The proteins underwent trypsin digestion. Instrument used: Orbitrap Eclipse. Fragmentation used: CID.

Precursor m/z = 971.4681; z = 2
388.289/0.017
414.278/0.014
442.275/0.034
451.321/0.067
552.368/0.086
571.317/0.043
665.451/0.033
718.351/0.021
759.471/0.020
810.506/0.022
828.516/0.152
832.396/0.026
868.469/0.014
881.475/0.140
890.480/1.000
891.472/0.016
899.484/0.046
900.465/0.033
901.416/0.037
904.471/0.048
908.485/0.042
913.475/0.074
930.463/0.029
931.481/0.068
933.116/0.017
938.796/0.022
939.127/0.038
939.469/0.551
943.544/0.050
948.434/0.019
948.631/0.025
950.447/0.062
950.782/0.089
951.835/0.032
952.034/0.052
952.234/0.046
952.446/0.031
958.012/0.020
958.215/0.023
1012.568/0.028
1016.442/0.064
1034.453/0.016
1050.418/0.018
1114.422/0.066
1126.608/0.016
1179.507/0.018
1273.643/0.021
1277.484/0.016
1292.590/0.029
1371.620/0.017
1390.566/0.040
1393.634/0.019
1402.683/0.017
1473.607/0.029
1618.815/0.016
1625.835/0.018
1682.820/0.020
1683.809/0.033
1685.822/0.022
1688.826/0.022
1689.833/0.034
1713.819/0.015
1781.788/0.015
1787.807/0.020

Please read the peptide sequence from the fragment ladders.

A neutral mass of 1940.922 Da follows from the precursor at m/z 971.4681 with charge 2+.

y series (read from the C-terminus; start 19.018, water plus a proton):
y1 451.321: +432.303 = K(+304.21)
y2 552.368: +101.047 = T
y3 665.451: +113.083 = L/I
y4 828.516: +163.065 = Y
y5 943.544: +115.028 = D
y 1371.620: +428.076 = a gap (residues unknown)
From the end of the y ladder to the whole peptide (MH+): 570.31 = a gap consistent with E + H, after taking off the terminal +304.21

In the b series, reading runs from the N-terminus and begins at a proton (1.007):
b1 442.275: +441.268 = H with the terminal +304.21
b2 571.317: +129.042 = E
b3 718.351: +147.034 = M(+15.99)
b4 832.396: +114.045 = N
b 1114.422: +282.026 = a gap (residues unknown)
b 1277.484: +163.062 = Y
b 1390.566: +113.082 = L/I
From the end of the b ladder to the whole peptide (MH+, less water): 533.35 = a gap consistent with K(+304.21) + T

b 832.396 plus y 943.544 differs from the neutral mass plus two protons by 167.00 = S(+79.97)

The peptide (tmtpro)-HEM(ox)NS(ph)DYITK(tmtpro) is the match, with a theoretical mass of 1940.920 Da. These steps cannot tell L from I.

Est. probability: 0.99
Assignments: 414.278 a1+ | 442.275 b1+ | 451.321 y1+ | 552.368 y2+ | 571.317 b2+ | 665.451 y3+ | 718.351 b3+ | 810.506 y4-H2O+ | 828.516 y4+ | 832.396 b4+ | 901.416 b5-H3PO4+ | 939.469 prec-CH4SO++ | 943.544 y5+ | 1012.568 y6-H3PO4+ | 1016.442 b6-H3PO4+ | 1050.418 b6-CH4SO+ | 1114.422 b6+ | 1126.608 y7-H3PO4+ | 1179.507 b7-H3PO4+ | 1273.643 y8-H3PO4+ | 1277.484 b7+ | 1292.590 b8-H3PO4+ | 1371.620 y8+ | 1390.566 b8+ | 1393.634 b9-H3PO4+ | 1402.683 y9-H3PO4+ | 1473.607 b9-H2O+